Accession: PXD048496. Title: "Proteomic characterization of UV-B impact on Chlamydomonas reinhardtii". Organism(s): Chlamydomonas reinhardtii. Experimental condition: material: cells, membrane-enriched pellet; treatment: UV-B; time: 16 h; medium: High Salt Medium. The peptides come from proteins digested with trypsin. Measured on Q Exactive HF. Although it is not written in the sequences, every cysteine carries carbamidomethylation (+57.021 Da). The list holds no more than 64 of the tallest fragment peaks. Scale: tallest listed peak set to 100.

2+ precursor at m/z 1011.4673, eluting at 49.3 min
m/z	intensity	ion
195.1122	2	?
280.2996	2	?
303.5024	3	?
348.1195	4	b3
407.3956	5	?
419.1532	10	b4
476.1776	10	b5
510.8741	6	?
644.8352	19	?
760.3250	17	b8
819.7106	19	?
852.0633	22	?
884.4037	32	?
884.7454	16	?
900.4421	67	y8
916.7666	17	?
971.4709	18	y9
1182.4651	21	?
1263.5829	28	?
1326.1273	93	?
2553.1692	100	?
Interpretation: (fo)-GFDAGANVYQAPPSSLDER (toss-up)
Neutral mass: 2020.920 Da